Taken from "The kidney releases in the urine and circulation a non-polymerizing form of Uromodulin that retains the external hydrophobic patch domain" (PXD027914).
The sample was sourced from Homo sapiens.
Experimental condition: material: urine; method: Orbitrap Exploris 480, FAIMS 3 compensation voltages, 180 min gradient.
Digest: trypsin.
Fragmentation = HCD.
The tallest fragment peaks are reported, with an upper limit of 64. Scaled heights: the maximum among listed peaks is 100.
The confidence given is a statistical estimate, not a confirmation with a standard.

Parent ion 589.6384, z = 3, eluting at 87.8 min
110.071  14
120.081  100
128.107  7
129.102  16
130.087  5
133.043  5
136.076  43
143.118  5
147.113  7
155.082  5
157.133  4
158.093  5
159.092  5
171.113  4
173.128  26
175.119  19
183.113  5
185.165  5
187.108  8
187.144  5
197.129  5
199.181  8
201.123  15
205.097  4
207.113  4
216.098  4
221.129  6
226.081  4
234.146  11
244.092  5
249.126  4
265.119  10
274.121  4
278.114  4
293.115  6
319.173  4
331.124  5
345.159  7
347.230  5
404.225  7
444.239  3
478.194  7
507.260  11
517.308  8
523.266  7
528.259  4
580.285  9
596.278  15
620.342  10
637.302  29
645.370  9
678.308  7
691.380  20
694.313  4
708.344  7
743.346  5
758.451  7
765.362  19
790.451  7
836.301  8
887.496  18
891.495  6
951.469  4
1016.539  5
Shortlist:
1. VTFSQDPTTVALC(cam)ISK 99%
Elemental formula: C77H127N19O26S
Precursor mass error: +0.8 ppm
Cleavages seen: 10 of 15
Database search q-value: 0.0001
Organism: Homo sapiens
Precursor neutral mass: 1765.893 Da
Peak annotations:
147.113 → y1
234.146 → y2
347.230 → y3
507.260 → y4
620.342 → y5
691.380 → y6
790.451 → y7
891.495 → y8
201.123 → b2
678.308 → b6
129.102 → y1-H2O
130.087 → y1-NH3
183.113 → b2-H2O
173.128 → a2
331.124 → internal SQD
345.159 → internal ALC(cam)
478.194 → internal FSQD
120.081 → imm F
133.043 → imm C(cam)
Probably co-isolated: FSSC(cam)GGGGGSFGAGGGFGSR [z=3] - y1 175.119, y3 319.173, y5 523.266, y6 580.285, y7 637.302, y8 708.344, y9 765.362